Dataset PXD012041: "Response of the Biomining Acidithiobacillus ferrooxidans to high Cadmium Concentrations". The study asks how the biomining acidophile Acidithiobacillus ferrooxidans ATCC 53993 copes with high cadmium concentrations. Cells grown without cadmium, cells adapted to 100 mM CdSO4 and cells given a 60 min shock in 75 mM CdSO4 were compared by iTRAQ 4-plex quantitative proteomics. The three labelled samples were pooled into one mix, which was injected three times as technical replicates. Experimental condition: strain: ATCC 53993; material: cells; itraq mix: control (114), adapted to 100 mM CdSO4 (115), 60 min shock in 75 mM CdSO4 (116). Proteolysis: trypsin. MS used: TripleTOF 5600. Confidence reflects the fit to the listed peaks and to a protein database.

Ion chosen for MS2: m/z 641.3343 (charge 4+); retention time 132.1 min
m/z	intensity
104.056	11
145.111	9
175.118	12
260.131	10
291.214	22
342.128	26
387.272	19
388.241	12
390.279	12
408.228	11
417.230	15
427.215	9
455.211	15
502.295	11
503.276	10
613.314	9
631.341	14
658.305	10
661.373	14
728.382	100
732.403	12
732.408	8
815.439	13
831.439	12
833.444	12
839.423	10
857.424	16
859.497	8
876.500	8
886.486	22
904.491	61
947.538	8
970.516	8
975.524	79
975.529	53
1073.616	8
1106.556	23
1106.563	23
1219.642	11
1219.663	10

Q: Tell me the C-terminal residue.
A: Arginine, symbol R.

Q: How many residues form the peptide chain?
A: Peptide length = 20 residues.

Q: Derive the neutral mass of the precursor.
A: First m/z − 1.00728, then × 4: 2561.308 Da.

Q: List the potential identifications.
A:
1. [+144.1021]-DK[+144.1021]EATAAMLMQNLEPEDLVR: 99%

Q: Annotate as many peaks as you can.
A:
104.056,imm(M)
175.118,y1+
260.131,b1+
342.128,internal PED
387.272,y3+
408.228,b5-H2O++
417.230,b5++
455.211,internal PEDL
502.295,y4+
613.314,y5-H2O+
631.341,y5+
661.373,b3+
728.382,y6+
732.408,b4+
815.439,b5-H2O+
833.444,b5+
839.423,y7-H2O+
857.424,y7+
876.500,a6+
886.486,b6-H2O+
904.491,b6+
947.538,a7+
970.516,y8+
975.529,b7+
1106.563,b8+
1219.663,b9+

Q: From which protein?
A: ATP-dependent Clp protease ATP-binding subunit ClpX (clpX, B5EQ29), residues 276 to 295.

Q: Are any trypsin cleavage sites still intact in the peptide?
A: 1 (after K2).

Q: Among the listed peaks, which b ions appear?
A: b1, b3, b4, b5, b6, b7, b8 and b9.